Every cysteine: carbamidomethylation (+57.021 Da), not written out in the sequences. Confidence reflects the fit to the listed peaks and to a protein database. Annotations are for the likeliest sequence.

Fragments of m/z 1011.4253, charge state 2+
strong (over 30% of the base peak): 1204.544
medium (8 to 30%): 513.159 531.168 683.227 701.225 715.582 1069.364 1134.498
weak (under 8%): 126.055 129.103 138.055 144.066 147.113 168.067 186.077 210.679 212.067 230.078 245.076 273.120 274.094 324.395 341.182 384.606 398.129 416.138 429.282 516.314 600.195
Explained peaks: 147.113: y1 | 429.282: y4 | 516.314: y5 | 1204.544: y11 | 230.078: b2 | 416.138: b4 | 531.168: b5 | 129.103: y1-H2O | 212.067: b2-H2O | 398.129: b4-H2O | 513.159: b5-H2O | 600.195: b6-H2O | 273.120: a3 | 245.076: internal DE
Peptide call: [Formyl]-SNADDSTVADEEDESKPGK
Posterior probability: 25%
Also possible: S[Formyl]NADDSTVADEEDESKPGK (prob. 10%)
Positional isomers that this scan does not fully resolve.
Neutral mass: 2020.836 Da

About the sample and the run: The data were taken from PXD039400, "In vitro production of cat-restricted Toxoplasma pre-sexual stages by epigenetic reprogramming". The study's record names Homo sapiens and Toxoplasma gondii RH. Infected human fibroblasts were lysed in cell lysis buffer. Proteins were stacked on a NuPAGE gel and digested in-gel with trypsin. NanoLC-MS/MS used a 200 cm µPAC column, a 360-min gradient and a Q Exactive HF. The sample: strain: RH AP2XII-1 mAID / AP2XI-2 mAID; material: infected human foreskin fibroblast cells; genotype: AP2XII-1 and AP2XI-2 conditional double knockdown (auxin-inducible degron); treatment: indole-3-acetic acid (AP2 depletion); time: 48 h; medium: DMEM with 10% fetal bovine serum. Digestion protease: trypsin. Instrument of acquisition: Q Exactive HF.